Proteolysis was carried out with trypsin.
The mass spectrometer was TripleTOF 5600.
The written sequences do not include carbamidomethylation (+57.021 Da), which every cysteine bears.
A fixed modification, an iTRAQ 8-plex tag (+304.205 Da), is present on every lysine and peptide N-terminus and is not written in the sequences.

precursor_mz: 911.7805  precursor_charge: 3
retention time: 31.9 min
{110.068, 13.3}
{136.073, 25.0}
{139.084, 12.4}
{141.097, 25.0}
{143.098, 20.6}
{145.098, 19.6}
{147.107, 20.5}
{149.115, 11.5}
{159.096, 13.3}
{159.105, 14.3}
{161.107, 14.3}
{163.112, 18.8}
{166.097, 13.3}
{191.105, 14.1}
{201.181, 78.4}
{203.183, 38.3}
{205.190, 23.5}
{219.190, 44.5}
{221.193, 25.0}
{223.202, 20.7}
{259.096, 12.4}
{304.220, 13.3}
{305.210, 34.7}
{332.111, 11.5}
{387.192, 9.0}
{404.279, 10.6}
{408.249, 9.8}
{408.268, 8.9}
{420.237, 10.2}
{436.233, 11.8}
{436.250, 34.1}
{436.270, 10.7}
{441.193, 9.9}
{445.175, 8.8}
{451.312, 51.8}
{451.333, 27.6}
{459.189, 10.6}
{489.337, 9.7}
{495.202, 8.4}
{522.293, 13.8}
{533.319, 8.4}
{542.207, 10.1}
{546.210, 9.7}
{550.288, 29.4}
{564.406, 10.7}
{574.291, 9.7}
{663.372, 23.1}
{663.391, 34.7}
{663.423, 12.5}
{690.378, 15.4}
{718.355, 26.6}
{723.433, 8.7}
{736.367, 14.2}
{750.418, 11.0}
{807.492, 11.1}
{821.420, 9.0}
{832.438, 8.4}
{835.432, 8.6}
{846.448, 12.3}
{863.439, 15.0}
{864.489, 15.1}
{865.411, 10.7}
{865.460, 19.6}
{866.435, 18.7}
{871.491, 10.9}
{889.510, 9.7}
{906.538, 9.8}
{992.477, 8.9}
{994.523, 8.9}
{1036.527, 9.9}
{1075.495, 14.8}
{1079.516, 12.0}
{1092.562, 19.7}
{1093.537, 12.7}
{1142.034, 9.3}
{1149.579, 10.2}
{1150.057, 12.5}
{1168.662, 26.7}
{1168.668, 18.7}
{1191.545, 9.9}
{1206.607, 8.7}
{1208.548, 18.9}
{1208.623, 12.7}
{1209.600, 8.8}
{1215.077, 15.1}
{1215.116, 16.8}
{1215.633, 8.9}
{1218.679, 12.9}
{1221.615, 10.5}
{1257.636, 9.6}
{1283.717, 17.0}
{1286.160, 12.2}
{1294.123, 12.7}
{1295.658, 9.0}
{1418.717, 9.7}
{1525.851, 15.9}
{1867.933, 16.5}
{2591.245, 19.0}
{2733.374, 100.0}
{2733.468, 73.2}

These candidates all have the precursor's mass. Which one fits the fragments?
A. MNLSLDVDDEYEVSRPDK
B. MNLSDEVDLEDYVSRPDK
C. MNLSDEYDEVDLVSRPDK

(B)

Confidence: confident, 99%
Peak identities:
m/z 451.312: y1
m/z 663.391: y3
m/z 906.538: y5
m/z 1168.662: y7
m/z 992.477: y14^2
m/z 1092.562: y16^2
m/z 1149.579: y17^2
m/z 436.250: b1
m/z 550.288: b2
m/z 663.372: b3
m/z 750.418: b4
m/z 1093.537: b7
m/z 1208.548: b8
m/z 1142.034: b17^2
m/z 889.510: y5-NH3
m/z 1191.545: b8-NH3
m/z 1075.495: b16-H2O^2
m/z 408.249: a1
m/z 522.293: a2
m/z 2733.374: parent
m/z 136.073: imm Y
m/z 305.210: cleaved tag